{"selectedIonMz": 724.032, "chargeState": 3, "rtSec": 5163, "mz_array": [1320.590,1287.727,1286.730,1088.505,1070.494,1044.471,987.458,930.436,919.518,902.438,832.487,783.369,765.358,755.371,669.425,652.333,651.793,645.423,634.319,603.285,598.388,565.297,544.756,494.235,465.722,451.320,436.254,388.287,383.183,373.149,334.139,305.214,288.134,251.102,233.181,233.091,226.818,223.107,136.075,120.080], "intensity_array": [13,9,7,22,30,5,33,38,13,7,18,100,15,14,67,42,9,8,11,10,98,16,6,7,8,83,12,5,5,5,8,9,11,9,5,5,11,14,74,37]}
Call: (+304.21)-MESMFGTYSYAFK(+304.21) (confidence 99%)
Mods: a TMTpro tag on the N-terminus and a TMTpro tag on K13; Molecular formula: C88[13C]14H150N16[15N]4O27S2; Calculated mass: 2169.0772 Da; Bond coverage: 12 of 12; Protein: Uncharacterized protein (Bd2932, Q6MJ51); Protein positions: 808-820; Taxon: Bdellovibrio bacteriovorus
Matched peaks: imm F = 120.080 | imm Y = 136.075 | YS-CO internal = 223.107 | YS-H2O internal = 233.091 | YS internal = 251.102 | cleaved tag = 305.214 | b1 = 436.254 | y1 = 451.320 | b2 = 565.297 | y2 = 598.388 | b3-H2O = 634.319 | b3 = 652.333 | y3 = 669.425 | a4 = 755.371 | b4-H2O = 765.358 | b4 = 783.369 | y4 = 832.487 | a5 = 902.438 | y5 = 919.518 | b5 = 930.436 | b6 = 987.458 | b7-H2O = 1070.494 | b7 = 1088.505 | b9-H2O = 1320.590

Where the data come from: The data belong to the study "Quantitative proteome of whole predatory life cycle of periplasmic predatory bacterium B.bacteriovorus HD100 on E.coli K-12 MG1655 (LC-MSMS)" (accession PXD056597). The sample comes from Bdellovibrio bacteriovorus HD100. Conditions of this sample: strain: HD100 and K-12 MG1655; material: cell pellet; genotype: wild type; medium: Ca/HEPES buffer. Digested with trypsin. Measured on Orbitrap Fusion Lumos.